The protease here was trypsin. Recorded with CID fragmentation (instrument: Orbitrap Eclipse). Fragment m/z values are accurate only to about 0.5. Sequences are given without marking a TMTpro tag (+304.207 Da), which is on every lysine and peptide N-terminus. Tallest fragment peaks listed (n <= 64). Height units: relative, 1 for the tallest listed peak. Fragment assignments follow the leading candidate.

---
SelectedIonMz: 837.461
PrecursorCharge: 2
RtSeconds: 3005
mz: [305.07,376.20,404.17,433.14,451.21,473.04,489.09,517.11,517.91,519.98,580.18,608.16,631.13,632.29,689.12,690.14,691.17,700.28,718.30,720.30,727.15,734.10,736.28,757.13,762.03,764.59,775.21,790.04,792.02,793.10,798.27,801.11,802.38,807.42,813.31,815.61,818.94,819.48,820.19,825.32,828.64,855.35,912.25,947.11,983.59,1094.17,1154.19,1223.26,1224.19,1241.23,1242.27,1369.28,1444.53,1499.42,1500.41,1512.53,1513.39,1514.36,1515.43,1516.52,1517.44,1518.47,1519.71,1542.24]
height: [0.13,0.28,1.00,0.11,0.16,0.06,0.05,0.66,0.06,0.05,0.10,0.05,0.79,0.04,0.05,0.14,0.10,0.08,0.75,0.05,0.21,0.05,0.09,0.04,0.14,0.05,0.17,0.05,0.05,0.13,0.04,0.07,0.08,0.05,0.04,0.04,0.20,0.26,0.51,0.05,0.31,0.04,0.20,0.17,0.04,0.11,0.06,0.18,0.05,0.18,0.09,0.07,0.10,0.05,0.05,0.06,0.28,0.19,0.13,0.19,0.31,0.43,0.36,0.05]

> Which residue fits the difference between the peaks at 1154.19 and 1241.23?
The residue mass of serine (S) is 87.03, which matches the gap of 87.04.

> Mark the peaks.
b_1 or y_1-H2O 433.14
y_1 451.21
b_2 519.98
y_2 580.18
y_3 727.15
a_5 734.10
b_5 762.03
b_6-H2O 801.11
b_6 818.94
precursor-H2O^2 828.64
y_4 855.35
y_5 912.25
b_7 947.11
b_8 1094.17
y_8 1154.19
b_9 1223.26
b_9 M+1 1224.19
y_9 1241.23
y_9 M+1 1242.27

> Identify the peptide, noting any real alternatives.
QSGNAGQFEK, highly likely, 90%

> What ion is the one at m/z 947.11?
m/z 947.11 represents b_7, namely the first 7 residues (QSGNAGQ), charge 1+.